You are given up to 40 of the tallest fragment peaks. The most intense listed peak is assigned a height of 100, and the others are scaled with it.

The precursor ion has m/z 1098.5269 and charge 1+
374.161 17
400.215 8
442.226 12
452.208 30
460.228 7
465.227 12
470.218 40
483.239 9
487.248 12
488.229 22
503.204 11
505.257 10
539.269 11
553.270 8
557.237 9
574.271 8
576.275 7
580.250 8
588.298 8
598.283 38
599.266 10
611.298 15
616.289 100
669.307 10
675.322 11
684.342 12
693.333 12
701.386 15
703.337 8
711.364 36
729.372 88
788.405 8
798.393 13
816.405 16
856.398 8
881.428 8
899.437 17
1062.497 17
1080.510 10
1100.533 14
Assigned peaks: 483.239 is y4+; 611.298 is y5+ +Q; 856.398 is y8+ +SSA; 488.229 is b5+; 616.289 is b6+ +Q; 729.372 is b7+ +I; 816.405 is b8+ +S; 465.227 is y4-H2O+; 470.218 is b5-H2O+; 598.283 is b6-H2O+; 599.266 is b6-NH3+; 711.364 is b7-H2O+; 798.393 is b8-H2O+; 899.437 is b9-H2O+; 588.298 is a6+; 701.386 is a7+; 788.405 is a8+; 1080.510 is precursor-H2O+; 374.161 is internal SSAQ; 400.215 is internal SAQI
Peptide matches:
1. EISSAQISTY: confident
Elemental formula: C47H75N11O19
Calculated mass: 1097.5241 Da
Mass error: -4.0 ppm
Matched intensity: 68%
Cleavages seen: 5 of 9
Protein's organism: Homo sapiens
Neutral mass: 1097.520 Da

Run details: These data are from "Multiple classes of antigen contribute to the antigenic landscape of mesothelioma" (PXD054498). The sample was prepared from Homo sapiens. Sample conditions: material: pleural effusion cells; clinical group: epithelioid malignant pleural mesothelioma; extract: HLA class I peptides (W6/32 immunoprecipitation). Which protease was used? None; the peptides were measured undigested. Mass spectrometer used: Bruker Daltonics timsTOF series.